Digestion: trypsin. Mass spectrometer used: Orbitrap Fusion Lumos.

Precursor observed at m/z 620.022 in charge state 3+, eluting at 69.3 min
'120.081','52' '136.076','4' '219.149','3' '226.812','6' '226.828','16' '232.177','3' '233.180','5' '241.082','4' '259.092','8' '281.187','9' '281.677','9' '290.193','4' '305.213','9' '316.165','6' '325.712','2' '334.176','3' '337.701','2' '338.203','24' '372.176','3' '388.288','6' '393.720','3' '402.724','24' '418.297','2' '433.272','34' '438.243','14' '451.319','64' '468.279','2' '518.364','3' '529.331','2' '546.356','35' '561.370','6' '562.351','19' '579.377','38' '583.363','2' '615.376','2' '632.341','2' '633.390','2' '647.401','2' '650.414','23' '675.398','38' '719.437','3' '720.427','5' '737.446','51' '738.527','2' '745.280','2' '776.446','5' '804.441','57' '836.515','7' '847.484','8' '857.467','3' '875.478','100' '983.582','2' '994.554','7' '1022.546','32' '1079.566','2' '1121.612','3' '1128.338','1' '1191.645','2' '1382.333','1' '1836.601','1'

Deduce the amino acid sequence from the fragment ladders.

Precursor m/z 620.022, charge 3+, neutral mass 1857.044 Da.

In the y series, reading runs from the C-terminus and begins at water plus a proton (19.018):
y1 451.319: +432.301 = K(+304.21)
y2 579.377: +128.058 = Q
y3 650.414: +71.037 = A
y4 737.446: +87.032 = S
y5 836.515: +99.069 = V
y6 983.582: +147.067 = F
Last y -> MH+ (whole peptide): 874.47 = a gap, left open

Here is the b series, read from the N-terminus and starting from a proton (1.007):
b1 433.272: +432.265 = Q with the terminal +304.21
b2 546.356: +113.084 = L/I
b3 675.398: +129.042 = E
b4 804.441: +129.043 = E
b5 875.478: +71.037 = A
b6 1022.546: +147.068 = F
b7 1121.612: +99.066 = V

The peptide (+304.21)-QLEEAFVSAQK(+304.21) is the match, with a theoretical mass of 1857.049 Da. The steps do not tell L from I, so the letters chosen there are not shown by the ladders.

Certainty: 0.99
What each peak is:
451.319 y1 +K(+304.21)
579.377 y2 +Q
290.193 y2++
650.414 y3 +A
325.712 y3++
737.446 y4 +S
836.515 y5 +V
983.582 y6 +F
438.243 y9+++ +EEA
433.272 b1 +(+304.21)-Q
546.356 b2 +L
675.398 b3 +E
804.441 b4 +E
875.478 b5 +A
1022.546 b6 +F
1121.612 b7 +V
561.370 y2-H2O
562.351 y2-NH3
281.677 y2-NH3++
633.390 y3-NH3
719.437 y4-H2O
529.331 b2-NH3
857.467 b5-H2O
518.364 a2
647.401 a3
776.446 a4
847.484 a5
994.554 a6
241.082 internal EE-H2O
259.092 internal EE
316.165 internal FVS-H2O
334.176 internal FVS
372.176 internal LEE
120.081 imm. F
305.213 tag ion